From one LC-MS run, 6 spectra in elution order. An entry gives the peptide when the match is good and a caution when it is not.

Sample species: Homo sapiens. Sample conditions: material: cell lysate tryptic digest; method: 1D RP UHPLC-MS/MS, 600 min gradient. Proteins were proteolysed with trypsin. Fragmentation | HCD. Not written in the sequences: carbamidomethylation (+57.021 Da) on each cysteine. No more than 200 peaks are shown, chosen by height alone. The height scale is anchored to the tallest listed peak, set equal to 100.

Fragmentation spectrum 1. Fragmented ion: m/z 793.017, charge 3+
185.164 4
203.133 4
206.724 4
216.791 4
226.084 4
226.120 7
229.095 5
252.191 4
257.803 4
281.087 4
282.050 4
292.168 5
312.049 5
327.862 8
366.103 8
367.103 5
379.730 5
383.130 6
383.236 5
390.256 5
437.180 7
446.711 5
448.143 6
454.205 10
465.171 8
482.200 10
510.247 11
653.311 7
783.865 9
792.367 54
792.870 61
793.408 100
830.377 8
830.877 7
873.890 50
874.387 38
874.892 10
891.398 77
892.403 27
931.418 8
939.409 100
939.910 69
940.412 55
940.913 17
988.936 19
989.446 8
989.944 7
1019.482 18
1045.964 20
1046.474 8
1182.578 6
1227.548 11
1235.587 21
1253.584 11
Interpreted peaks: int NN = 229.10, b4-NH3 = 383.13, b5-NH3 = 482.20, y10^2+ = 510.25, y15^2+ = 830.38, y15^2+ 13C = 830.88, y16^2+ = 873.89, y16^2+ 13C = 874.39, y16^2+ 13C2 = 874.89, y9 = 891.40, y9 13C = 892.40, y17^2+ = 939.41, y17^2+ 13C = 939.91, y17^2+ 13C2 = 940.41, y17^2+ 13C3 = 940.91, y18^2+ = 988.94, y18^2+ 13C = 989.45, y18^2+ 13C2 = 989.94, y10 = 1019.48, y19^2+ = 1045.96, y19^2+ 13C = 1046.47, y11 = 1182.58, y12-H2O = 1235.59, y12 = 1253.58
Candidate sequences:
1) GNNNVMSNYEAYKPSTGAMGDR picked at isotope +1 (0.75)
2) GNN(deam)NVMSNYEAYKPSTGAMGDR (0.05)
3) GN(deam)NNVMSNYEAYKPSTGAMGDR (0.05)

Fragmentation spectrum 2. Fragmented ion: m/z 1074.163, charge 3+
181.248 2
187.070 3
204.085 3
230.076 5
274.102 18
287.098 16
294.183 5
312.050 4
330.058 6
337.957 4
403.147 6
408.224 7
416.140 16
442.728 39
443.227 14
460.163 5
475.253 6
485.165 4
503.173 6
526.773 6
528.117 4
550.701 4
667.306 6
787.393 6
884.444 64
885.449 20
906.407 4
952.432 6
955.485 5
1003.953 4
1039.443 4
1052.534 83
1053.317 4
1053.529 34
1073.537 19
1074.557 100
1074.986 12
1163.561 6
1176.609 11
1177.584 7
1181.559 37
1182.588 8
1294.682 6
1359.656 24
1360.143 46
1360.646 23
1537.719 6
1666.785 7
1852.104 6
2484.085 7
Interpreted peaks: int EG = 187.07, b2 = 230.08, int GES = 274.10, b3 = 287.10, int PPV = 294.18, int EGES = 403.15, int PPVN = 408.22, b4 = 416.14, y9^2+ = 442.73, y9^2+ 13C = 443.23, y5 = 475.25, b5-H2O = 485.17, b5 = 503.17, y11^2+ = 526.77, y8 = 787.39, y9 = 884.44, y9 13C = 885.45, y10 = 955.49, y11 = 1052.53, y11 13C = 1053.53, y12-H2O = 1163.56, y29^2+ = 1359.66
Candidate sequences:
1) (carb)-GEGESPPVNGTDEAAGATGDAIEPAPPSQGAEAK (0.90)

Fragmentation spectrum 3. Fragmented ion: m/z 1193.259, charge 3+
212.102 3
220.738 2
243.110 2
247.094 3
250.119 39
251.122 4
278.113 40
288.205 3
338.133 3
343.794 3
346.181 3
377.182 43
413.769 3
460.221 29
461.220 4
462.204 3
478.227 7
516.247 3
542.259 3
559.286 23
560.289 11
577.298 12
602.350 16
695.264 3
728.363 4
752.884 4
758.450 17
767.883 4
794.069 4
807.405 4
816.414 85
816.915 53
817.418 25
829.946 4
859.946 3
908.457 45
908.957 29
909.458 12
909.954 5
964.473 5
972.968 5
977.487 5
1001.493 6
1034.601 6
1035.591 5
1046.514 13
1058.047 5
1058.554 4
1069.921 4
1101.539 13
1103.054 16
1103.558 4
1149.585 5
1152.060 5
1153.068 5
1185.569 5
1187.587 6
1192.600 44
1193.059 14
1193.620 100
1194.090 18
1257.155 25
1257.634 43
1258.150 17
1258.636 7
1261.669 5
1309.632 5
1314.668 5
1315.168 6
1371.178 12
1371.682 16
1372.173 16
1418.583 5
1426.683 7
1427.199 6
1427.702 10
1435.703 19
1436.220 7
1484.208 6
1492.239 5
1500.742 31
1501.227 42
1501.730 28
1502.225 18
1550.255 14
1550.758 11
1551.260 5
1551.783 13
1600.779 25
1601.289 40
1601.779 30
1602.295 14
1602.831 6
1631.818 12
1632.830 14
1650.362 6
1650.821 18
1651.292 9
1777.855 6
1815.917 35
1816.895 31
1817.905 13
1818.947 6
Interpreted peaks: int NP = 212.10, int QN = 243.11, a2 = 250.12, a2 13C = 251.12, b2 = 278.11, b3 = 377.18, b4-H2O = 460.22, b4-H2O 13C = 461.22, b4 = 478.23, b5-H2O = 559.29, b5-H2O 13C = 560.29, b5 = 577.30, y6 = 602.35, y7 = 758.45, y13^2+ = 767.88, y14-H2O^2+ = 807.41, y14^2+ = 816.41, y14^2+ 13C = 816.92, y14^2+ 13C2 = 817.42, y15^2+ = 859.95, y16^2+ = 908.46, y16^2+ 13C = 908.96, y16^2+ 13C2 = 909.46, y16^2+ 13C3 = 909.95, y17-NH3^2+ = 964.47, y17^2+ = 972.97, y9 = 1034.60, y19^2+ = 1058.05, y19^2+ 13C = 1058.55, y20^2+ = 1101.54, y21^2+ = 1152.06, y23^2+ = 1257.16, y11 = 1309.63, y25^2+ = 1371.18, y25^2+ 13C = 1371.68, y25^2+ 13C2 = 1372.17, y26-NH3^2+ = 1426.68, y27-NH3^2+ = 1492.24, y27^2+ = 1500.74, y28^2+ = 1550.26, y28^2+ 13C = 1550.76, y28^2+ 13C2 = 1551.26, y29^2+ = 1600.78, y29^2+ 13C = 1601.29, y29^2+ 13C2 = 1601.78, y14 = 1631.82, b15 = 1632.83, y16 = 1815.92
Candidate sequences:
1) NYVTVMQNNPLTSGLEPSPPQCDYIRPSLTGK picked at isotope +1 (0.90)

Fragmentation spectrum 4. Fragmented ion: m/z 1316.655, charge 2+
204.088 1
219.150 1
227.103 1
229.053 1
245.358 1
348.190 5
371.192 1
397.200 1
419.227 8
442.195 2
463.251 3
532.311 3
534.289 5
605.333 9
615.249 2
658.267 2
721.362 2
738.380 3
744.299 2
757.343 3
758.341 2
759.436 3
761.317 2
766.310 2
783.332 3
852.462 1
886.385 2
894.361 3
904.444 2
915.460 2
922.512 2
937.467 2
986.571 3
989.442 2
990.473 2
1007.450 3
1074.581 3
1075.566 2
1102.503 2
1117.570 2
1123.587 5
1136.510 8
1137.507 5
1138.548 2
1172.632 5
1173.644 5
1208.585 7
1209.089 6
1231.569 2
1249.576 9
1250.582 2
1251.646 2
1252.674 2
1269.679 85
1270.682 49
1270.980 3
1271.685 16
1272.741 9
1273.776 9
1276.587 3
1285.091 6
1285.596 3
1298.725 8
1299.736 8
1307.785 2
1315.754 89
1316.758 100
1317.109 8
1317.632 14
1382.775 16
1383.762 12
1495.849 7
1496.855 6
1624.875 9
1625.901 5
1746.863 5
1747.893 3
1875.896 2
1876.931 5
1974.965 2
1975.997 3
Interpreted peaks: a2 = 219.15, y4 = 348.19, int EQL = 371.19, y5 = 419.23, y6 = 532.31, y8 = 759.44, b6 = 766.31, b7 = 894.36, y10 = 986.57, b8-H2O = 989.44, b8 = 1007.45, b9 = 1136.51, b9 13C = 1137.51, y12 = 1172.63, y12 13C = 1173.64, b10-H2O = 1231.57, b10 = 1249.58, b10 13C = 1250.58, y13-H2O = 1251.65, y13-NH3 = 1252.67, y13 = 1269.68, y13 13C = 1270.68, y13 13C2 = 1271.69, y14 = 1382.78, y15 = 1495.85, y15 13C = 1496.86, y16 = 1624.88
Candidate sequences:
1) FVECTEQLELLPGENINLLAGGSK picked at isotope +1 (0.90)

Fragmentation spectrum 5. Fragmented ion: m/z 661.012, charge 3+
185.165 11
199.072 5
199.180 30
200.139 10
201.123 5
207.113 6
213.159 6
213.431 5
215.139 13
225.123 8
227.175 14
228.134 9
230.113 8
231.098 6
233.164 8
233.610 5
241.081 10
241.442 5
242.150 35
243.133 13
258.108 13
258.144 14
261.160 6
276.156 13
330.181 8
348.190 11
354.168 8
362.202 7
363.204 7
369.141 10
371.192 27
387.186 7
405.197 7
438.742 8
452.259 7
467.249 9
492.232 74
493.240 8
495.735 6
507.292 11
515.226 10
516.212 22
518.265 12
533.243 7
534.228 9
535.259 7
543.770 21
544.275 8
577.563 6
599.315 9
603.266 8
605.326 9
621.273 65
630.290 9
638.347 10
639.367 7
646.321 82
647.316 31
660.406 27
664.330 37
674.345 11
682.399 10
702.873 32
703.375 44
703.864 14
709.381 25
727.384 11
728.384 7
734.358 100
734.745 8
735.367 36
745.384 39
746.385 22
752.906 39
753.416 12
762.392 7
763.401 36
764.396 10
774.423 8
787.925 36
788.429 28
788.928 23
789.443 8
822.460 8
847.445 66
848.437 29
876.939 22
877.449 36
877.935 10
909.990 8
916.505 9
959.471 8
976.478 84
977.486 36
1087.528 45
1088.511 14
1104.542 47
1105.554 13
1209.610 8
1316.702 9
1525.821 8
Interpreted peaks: int LV-CO = 185.17, b2-NH3 = 199.07, int IL-CO = 199.18, int LV = 213.16, int EI-CO = 215.14, int EI-H2O = 225.12, int IL = 227.18, int QE-CO = 230.11, int FL-CO = 233.16, int LQ = 242.15, int EI = 243.13, int QE = 258.11, y2-H2O = 258.14, int FL = 261.16, y2 = 276.16, int SFL-H2O = 330.18, int SFL = 348.19, int LQE = 371.19, y3-H2O = 387.19, y3 = 405.20, y4 = 492.23, y4 13C = 493.24, b5-H2O = 533.24, y9-H2O^2+ = 543.77, y9-H2O^2+ 13C = 544.28, y5-H2O = 603.27, y5 = 621.27, b6-H2O = 646.32, b6 = 664.33, y6 = 734.36, y6 13C = 735.37, b7-H2O = 745.38, b7-H2O 13C = 746.39, b7 = 763.40, y7 = 847.45, y8 = 976.48, y8 13C = 977.49, y9-NH3 = 1087.53, y9 = 1104.54, y9 13C = 1105.55, y11 = 1316.70
Candidate sequences:
1) QSTSFLVLQEILESEEK picked at isotope +1 (0.90)

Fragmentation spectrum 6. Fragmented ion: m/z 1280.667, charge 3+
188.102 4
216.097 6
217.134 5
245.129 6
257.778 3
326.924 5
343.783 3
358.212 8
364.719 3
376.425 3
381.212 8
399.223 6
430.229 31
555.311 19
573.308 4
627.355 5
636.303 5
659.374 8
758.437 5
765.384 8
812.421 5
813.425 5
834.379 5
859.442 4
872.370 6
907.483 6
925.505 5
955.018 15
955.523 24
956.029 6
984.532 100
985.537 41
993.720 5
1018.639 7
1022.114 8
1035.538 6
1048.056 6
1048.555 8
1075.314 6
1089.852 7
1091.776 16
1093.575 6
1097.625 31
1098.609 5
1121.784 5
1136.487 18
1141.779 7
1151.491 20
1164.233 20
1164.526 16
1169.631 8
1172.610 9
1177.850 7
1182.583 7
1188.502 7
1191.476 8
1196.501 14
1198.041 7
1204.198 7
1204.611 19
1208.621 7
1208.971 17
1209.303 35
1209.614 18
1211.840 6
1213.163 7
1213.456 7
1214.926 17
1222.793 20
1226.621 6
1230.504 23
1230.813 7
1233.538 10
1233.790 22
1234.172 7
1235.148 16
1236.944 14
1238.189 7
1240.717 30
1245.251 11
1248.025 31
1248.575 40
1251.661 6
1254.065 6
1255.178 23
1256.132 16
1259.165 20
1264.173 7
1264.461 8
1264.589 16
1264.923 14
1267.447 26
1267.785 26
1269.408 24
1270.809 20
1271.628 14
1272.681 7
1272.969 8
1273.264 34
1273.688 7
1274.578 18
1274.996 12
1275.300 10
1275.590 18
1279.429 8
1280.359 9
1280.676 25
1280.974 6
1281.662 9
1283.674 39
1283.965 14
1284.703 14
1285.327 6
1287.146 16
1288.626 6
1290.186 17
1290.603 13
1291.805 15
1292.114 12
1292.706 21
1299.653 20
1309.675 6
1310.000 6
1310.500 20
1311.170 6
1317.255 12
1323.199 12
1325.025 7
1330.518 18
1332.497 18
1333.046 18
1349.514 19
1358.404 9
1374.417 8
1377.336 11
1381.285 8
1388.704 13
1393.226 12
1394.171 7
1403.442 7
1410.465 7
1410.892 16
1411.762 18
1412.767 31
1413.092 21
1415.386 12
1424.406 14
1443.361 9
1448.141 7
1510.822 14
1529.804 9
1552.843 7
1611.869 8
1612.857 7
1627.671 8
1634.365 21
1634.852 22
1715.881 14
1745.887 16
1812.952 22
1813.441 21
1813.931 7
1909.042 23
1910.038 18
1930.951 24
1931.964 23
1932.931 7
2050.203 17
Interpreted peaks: a2 = 188.10, b2 = 216.10, int PFL = 358.21, int PSLT = 399.22, y4 = 430.23, int PEVTK = 555.31, b5 = 573.31, int PFLYD = 636.30, y6 = 659.37, y7 = 758.44, b7-NH3 = 834.38, y17^2+ = 955.02, y17^2+ 13C = 955.52, y17^2+ 13C2 = 956.03, y9 = 984.53, y9 13C = 985.54, y18^2+ = 1048.06, y18^2+ 13C = 1048.56, y10 = 1097.63, y22-NH3^2+ = 1264.17, y22^2+ = 1272.68, y11 = 1283.67, y23^2+ = 1323.20, y24^2+ = 1388.70, y12 = 1411.76, y12 13C = 1412.77, y13 = 1510.82, y14 = 1611.87, y17 = 1909.04, y17 13C = 1910.04, b16 = 1930.95, b16 13C = 1931.96
Candidate sequences:
1) NTPFLYDLVMTHALQWPSLTVQWLPEVTKPEGK picked at isotope +1 (0.80)
2) N(deam)TPFLYDLVMTHALQWPSLTVQWLPEVTKPEGK (0.05)